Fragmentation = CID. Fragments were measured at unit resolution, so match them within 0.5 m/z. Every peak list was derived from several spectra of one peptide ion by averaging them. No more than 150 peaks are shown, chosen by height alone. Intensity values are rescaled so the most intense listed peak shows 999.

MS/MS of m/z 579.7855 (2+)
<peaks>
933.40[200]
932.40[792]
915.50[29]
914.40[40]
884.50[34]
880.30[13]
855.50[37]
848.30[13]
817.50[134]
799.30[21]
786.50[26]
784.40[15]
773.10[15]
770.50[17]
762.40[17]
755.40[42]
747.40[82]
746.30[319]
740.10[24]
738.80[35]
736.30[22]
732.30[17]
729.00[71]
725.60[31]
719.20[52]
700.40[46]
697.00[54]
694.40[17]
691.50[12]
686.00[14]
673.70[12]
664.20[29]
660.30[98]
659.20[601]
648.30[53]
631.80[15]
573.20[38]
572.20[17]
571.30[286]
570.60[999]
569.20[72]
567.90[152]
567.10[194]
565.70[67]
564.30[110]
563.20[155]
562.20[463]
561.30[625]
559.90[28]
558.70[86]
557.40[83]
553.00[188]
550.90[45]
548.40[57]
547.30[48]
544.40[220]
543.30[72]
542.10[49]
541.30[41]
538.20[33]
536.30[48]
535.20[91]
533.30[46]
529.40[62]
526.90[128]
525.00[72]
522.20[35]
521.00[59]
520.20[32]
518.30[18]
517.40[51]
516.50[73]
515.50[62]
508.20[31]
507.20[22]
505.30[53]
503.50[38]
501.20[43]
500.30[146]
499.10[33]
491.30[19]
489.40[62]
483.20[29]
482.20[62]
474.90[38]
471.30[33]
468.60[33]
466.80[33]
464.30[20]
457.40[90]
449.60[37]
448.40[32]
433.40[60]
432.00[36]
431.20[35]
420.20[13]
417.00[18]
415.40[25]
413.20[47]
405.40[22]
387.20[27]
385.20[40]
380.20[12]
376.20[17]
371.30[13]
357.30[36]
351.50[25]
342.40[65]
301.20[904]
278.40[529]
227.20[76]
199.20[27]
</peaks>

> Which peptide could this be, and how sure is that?
1. LLDASPEEER 0.99

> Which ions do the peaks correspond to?
199.20 (a2), 227.20 (b2), 385.20 (a4), 413.20 (b4), 482.20 (b5-H2O), 500.30 (b5), 501.20 (b5 isotope), 570.60 (prec-H2O²⁺), 659.20 (y5), 660.30 (y5 isotope), 746.30 (y6), 747.40 (y6 isotope), 799.30 (y7-H2O), 817.50 (y7), 914.40 (y8-H2O), 915.50 (y8-H2O isotope), 932.40 (y8), 933.40 (y8 isotope)

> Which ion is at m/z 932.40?
The peak at m/z 932.40 is assigned to y8, which represents the last 8 residues (DASPEEER), charge 1+.